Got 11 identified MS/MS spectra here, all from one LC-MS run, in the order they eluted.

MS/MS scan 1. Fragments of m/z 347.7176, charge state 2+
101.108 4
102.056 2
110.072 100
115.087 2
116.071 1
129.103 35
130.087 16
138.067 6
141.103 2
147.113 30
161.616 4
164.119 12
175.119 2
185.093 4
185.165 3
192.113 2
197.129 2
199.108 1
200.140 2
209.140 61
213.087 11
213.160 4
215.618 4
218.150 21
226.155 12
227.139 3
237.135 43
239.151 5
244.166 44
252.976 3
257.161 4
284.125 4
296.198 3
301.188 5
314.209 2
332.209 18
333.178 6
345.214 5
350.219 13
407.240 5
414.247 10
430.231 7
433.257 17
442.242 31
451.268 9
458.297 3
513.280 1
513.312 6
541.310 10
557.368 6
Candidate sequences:
  KPPAGPK (0.90)
Molecular formula: C32H55N9O8
Calculated monoisotopic mass: 693.4174 Da
Bonds covered: 4 of 6
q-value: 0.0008
Precursor neutral mass: 693.421 Da
Assigned peaks:
- 101.108: a1
- 129.103: y1-H2O
- 130.087: y1-NH3
- 147.113: y1
- 226.155: b2
- 227.139: y2-NH3
- 244.166: y2
- 301.188: y3
- 433.257: b5-H2O
- 451.268: b5

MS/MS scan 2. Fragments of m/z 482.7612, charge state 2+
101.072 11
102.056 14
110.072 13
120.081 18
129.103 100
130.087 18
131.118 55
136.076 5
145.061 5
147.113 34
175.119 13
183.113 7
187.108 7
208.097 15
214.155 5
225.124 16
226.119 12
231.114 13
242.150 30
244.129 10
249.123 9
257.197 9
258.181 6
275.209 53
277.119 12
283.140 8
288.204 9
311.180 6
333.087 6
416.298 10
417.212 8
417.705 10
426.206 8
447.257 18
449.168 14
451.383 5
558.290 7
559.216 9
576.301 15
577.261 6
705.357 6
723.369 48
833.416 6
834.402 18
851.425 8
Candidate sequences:
  IQFEGDKK (0.99)
Molecular formula: C43H69N11O14
Calculated monoisotopic mass: 963.5025 Da
Bonds covered: 6 of 7
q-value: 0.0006
Precursor neutral mass: 963.508 Da
Assigned peaks:
- 101.072: imm Q
- 102.056: imm E
- 120.081: imm F
- 129.103: y1-H2O
- 130.087: y1-NH3
- 147.113: y1
- 214.155: a2
- 225.124: b2-NH3
- 242.150: b2
- 244.129: int(DK)
- 249.123: int(FE-CO)
- 257.197: y2-H2O
- 258.181: y2-NH3
- 275.209: y2
- 277.119: int(FE)
- 417.212: y7-H2O^2
- 417.705: y7-NH3^2
- 447.257: y4
- 449.168: int(FEGD)
- 558.290: y5-H2O
- 576.301: y5
- 705.357: y6-H2O
- 723.369: y6
- 833.416: y7-H2O
- 834.402: y7-NH3
- 851.425: y7

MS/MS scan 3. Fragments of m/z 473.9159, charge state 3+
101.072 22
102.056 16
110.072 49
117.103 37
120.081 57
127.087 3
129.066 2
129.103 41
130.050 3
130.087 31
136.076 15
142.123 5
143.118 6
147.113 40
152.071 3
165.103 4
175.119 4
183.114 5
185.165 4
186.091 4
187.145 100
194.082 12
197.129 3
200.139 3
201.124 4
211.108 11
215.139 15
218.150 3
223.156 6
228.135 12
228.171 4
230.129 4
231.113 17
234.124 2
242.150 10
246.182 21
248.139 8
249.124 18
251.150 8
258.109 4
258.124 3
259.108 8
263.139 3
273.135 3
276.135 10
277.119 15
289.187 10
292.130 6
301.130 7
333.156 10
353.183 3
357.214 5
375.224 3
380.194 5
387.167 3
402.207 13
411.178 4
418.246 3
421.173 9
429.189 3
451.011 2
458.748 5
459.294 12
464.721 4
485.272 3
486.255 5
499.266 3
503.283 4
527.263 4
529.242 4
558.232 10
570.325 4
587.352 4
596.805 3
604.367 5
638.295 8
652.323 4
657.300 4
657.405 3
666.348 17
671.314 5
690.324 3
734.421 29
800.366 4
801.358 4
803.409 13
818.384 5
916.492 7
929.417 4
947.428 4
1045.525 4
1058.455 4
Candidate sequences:
  VQFELHYQEVK (0.99)
Molecular formula: C66H98N16O19
Calculated monoisotopic mass: 1418.7194 Da
Bonds covered: 8 of 10
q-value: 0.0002
Precursor neutral mass: 1418.726 Da
Assigned peaks:
- 101.072: imm Q
- 102.056: imm E
- 110.072: imm H
- 120.081: imm F
- 129.103: y1-H2O
- 130.087: y1-NH3
- 136.076: imm Y
- 147.113: y1
- 200.139: a2
- 211.108: b2-NH3
- 228.135: b2
- 228.171: y2-H2O
- 246.182: y2
- 357.214: y3-H2O
- 375.224: y3
- 380.194: int(ELH)
- 402.207: y6^2
- 421.173: int(YQE)
- 429.189: int(HYQ)
- 458.748: y7^2
- 485.272: y4-H2O
- 486.255: y4-NH3
- 503.283: y4
- 527.263: int(FELH)
- 558.232: int(HYQE)
- 596.805: y9^2
- 652.323: y10-NH3^2
- 666.348: y5
- 803.409: y6
- 916.492: y7

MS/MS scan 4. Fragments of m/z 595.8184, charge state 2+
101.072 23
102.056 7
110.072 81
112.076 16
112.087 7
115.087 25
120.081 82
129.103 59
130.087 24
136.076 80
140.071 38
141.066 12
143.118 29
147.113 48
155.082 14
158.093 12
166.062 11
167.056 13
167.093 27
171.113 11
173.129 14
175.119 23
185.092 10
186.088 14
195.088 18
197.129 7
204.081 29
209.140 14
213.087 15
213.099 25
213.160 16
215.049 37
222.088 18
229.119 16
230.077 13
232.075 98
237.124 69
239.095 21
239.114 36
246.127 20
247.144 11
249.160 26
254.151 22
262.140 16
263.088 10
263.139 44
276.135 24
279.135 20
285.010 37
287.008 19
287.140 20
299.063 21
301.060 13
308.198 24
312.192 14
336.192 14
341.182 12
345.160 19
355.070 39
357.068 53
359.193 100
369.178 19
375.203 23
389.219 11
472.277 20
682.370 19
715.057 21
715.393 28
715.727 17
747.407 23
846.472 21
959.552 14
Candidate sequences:
  AC[+57.0215]IVFQLPDK (0.99)
Molecular formula: C54H87N13O15S
Calculated monoisotopic mass: 1189.6165 Da
Bonds covered: 7 of 9
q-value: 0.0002
Precursor neutral mass: 1189.622 Da
Assigned peaks:
- 101.072: imm Q
- 120.081: imm F
- 129.103: y1-H2O
- 130.087: y1-NH3
- 147.113: y1
- 204.081: a2
- 232.075: b2
- 262.140: y2
- 341.182: y3-H2O
- 345.160: b3
- 359.193: y3
- 375.203: int(VFQ)
- 389.219: int(FQL)
- 472.277: y4
- 747.407: y6
- 846.472: y7
- 959.552: y8

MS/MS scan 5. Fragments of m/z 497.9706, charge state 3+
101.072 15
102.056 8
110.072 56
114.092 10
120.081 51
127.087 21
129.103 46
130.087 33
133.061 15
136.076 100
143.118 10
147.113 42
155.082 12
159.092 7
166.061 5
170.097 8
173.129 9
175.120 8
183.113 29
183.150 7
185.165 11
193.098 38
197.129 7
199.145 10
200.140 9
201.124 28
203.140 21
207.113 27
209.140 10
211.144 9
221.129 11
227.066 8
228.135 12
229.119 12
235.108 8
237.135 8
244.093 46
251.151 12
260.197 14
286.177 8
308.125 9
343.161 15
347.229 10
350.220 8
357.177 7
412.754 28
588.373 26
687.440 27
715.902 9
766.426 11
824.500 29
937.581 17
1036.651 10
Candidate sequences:
  LDQVVIHVGALSLK (0.99)
Molecular formula: C68H118N18O19
Calculated monoisotopic mass: 1490.8821 Da
Bonds covered: 10 of 13
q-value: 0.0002
Precursor neutral mass: 1490.890 Da
Assigned peaks:
- 101.072: imm Q
- 110.072: imm H
- 129.103: y1-H2O
- 130.087: y1-NH3
- 147.113: y1
- 201.124: a2
- 228.135: int(VGA)
- 229.119: b2
- 260.197: y2
- 286.177: y6-NH3^2
- 343.161: int(DQV)
- 347.229: y3
- 350.220: int(VIH)
- 357.177: b3
- 412.754: y8^2
- 588.373: y6
- 687.440: y7
- 824.500: y8
- 937.581: y9
- 1036.651: y10

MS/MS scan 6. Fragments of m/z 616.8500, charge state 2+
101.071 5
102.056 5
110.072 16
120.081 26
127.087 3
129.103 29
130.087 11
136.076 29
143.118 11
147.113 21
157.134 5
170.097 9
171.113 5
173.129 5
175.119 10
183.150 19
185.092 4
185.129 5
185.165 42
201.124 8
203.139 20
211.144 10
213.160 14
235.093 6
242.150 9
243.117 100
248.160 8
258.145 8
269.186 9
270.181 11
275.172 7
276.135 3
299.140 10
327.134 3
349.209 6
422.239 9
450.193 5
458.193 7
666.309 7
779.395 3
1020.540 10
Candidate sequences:
  LVGLAIDEFQK (0.99)
Molecular formula: C57H93N13O17
Calculated monoisotopic mass: 1231.6812 Da
Bonds covered: 7 of 10
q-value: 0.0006
Precursor neutral mass: 1231.685 Da
Assigned peaks:
- 101.071: imm Q
- 102.056: imm E
- 120.081: imm F
- 129.103: y1-H2O
- 130.087: y1-NH3
- 147.113: y1
- 185.165: a2
- 213.160: b2
- 242.150: int(GLA)
- 258.145: y2-NH3
- 270.181: b3
- 275.172: y2
- 422.239: y3
- 666.309: y5
- 779.395: y6
- 1020.540: y9

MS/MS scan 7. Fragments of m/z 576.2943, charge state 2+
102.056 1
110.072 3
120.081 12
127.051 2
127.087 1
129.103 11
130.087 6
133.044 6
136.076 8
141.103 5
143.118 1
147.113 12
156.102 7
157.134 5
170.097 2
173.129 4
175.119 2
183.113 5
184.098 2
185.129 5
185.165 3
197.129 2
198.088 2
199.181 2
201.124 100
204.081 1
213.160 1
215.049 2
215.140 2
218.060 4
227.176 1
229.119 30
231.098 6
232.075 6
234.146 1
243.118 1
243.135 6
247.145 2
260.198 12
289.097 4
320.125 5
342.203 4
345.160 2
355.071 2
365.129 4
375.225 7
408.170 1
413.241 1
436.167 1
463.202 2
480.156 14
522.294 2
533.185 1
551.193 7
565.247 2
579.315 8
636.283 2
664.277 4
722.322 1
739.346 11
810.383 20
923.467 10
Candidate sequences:
  DIIAC[+57.0215]GFDIK (0.99)
Molecular formula: C51H82N12O16S
Calculated monoisotopic mass: 1150.5692 Da
Bonds covered: 8 of 9
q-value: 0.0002
Precursor neutral mass: 1150.574 Da
Assigned peaks:
- 120.081: imm F
- 129.103: y1-H2O
- 130.087: y1-NH3
- 133.044: imm C(cam)
- 147.113: y1
- 157.134: int(IA-CO)
- 185.129: int(IA)
- 199.181: int(II-CO)
- 201.124: a2
- 204.081: int(AC[+57.0215]-CO)
- 218.060: int(C[+57.0215]G)
- 227.176: int(II)
- 229.119: b2
- 232.075: int(AC[+57.0215])
- 260.198: y2
- 289.097: int(AC[+57.0215]G)
- 320.125: int(GFD)
- 342.203: b3
- 345.160: int(IAC[+57.0215])
- 365.129: int(C[+57.0215]GF)
- 375.225: y3
- 413.241: b4
- 436.167: int(AC[+57.0215]GF)
- 480.156: int(C[+57.0215]GFD)
- 522.294: y4
- 579.315: y5
- 722.322: y6-NH3
- 739.346: y6
- 810.383: y7
- 923.467: y8

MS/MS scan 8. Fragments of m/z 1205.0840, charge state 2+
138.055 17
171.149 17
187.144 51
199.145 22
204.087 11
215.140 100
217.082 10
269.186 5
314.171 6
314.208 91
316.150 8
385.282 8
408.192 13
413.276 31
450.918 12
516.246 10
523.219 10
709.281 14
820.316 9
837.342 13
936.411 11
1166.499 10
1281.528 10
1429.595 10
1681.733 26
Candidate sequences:
  TIVVVDTPGVFDTEVQDADTC[+57.0215]K (0.99)
Molecular formula: C103H165N25O39S
Calculated monoisotopic mass: 2408.1417 Da
Bonds covered: 11 of 21
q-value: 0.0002
Precursor neutral mass: 2408.153 Da
Assigned peaks:
- 171.149: int(VV-CO)
- 187.144: a2
- 199.145: int(VV)
- 215.140: b2
- 217.082: int(DT)
- 314.171: int(VVD)
- 314.208: b3
- 316.150: int(VDT)
- 385.282: a4
- 408.192: y3
- 413.276: b4
- 516.246: int(PGVFD)
- 523.219: y4
- 709.281: y6
- 820.316: y7-NH3
- 837.342: y7
- 936.411: y8
- 1166.499: y10
- 1281.528: y11
- 1681.733: y15

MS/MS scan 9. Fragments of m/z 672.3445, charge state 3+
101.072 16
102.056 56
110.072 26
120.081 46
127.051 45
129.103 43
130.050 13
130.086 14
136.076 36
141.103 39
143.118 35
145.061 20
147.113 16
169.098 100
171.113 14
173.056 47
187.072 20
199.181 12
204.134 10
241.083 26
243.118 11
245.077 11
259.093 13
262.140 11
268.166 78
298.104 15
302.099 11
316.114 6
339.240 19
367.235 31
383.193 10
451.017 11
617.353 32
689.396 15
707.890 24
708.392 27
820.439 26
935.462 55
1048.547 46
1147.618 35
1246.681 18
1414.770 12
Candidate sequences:
  GDEEGIPAVVIDMSGLREK (0.99)
Molecular formula: C85H143N23O31S
Calculated monoisotopic mass: 2014.0041 Da
Bonds covered: 10 of 18
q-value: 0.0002
Precursor neutral mass: 2014.012 Da
Assigned peaks:
- 102.056: imm E
- 129.103: y1-H2O
- 130.086: y1-NH3
- 145.061: a2
- 147.113: y1
- 173.056: b2
- 268.166: int(GIP)
- 298.104: int(EEG-H2O)
- 302.099: b3
- 316.114: int(EEG)
- 367.235: int(PAVV)
- 689.396: y6
- 707.890: y13^2
- 708.392: y13^2 isotope
- 820.439: y7
- 935.462: y8
- 1048.547: y9
- 1147.618: y10
- 1246.681: y11
- 1414.770: y13

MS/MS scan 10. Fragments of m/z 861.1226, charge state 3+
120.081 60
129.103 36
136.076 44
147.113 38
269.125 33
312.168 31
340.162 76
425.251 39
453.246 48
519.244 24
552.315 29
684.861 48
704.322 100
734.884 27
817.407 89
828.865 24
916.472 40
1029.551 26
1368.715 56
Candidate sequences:
  LSDGGVGLSVGSAIPGGGALVLGQEQDK (0.90)
Molecular formula: C110H185N31O40
Calculated monoisotopic mass: 2580.3395 Da
Bonds covered: 7 of 27
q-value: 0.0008
Precursor neutral mass: 2580.346 Da
Assigned peaks:
- 129.103: y1-H2O
- 147.113: y1
- 269.125: int(PGGG)
- 340.162: int(PGGGA)
- 453.246: int(PGGGAL)
- 519.244: y4
- 684.861: y14^2
- 704.322: y6
- 817.407: y7
- 916.472: y8
- 1029.551: y9
- 1368.715: y14

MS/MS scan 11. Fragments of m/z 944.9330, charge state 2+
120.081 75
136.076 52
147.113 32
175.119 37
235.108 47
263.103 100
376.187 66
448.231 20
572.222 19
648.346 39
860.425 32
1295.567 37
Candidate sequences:
  DFIAFC[+57.0215]SSTPDTVSWR (0.90)
Molecular formula: C84H121N21O27S
Calculated monoisotopic mass: 1887.8461 Da
Bonds covered: 7 of 15
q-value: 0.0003
Precursor neutral mass: 1887.851 Da
Assigned peaks:
- 120.081: imm F
- 175.119: y1
- 235.108: a2
- 263.103: b2
- 376.187: b3
- 448.231: y3
- 648.346: y5
- 860.425: y7
- 1295.567: y11

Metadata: The sample originates from Equus caballus. Experimental condition: material: synovial fluid; extract: ProteoMiner depleted. Proteins were proteolysed with trypsin. Instrument = Q Exactive.